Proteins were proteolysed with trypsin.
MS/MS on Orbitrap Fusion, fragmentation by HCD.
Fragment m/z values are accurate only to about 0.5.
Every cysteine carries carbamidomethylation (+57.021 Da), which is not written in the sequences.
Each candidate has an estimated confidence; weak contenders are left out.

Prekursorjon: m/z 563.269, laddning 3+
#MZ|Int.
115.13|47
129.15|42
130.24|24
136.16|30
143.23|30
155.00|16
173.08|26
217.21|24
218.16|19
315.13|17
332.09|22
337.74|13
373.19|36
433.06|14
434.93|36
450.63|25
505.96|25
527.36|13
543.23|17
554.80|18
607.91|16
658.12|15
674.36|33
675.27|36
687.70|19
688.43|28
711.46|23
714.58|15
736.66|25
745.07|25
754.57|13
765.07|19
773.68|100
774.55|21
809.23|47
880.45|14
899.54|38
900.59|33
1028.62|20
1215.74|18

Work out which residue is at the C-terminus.
Residue: lysine (K).

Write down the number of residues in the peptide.
Residue count: 15.

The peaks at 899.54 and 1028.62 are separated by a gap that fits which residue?
The residue matching the gap of 129.08 is glutamate (E), residue mass 129.04.

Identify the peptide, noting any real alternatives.
AAGNCWEPKPGFPEK [99%]

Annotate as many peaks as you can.
  373.19 y3
  674.36 y6
  899.54 y8
  450.63 y8++
  1028.62 y9
  607.91 y10++
  687.70 y11++
  745.07 y12++
  773.68 y13++
  809.23 y14++
  143.23 b2
  129.15 y1-H2O
  505.96 y9-H2O++
  434.93 b8-H2O++
  115.13 a2
  337.74 y6++ or y9-H2O+++

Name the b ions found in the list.
b2.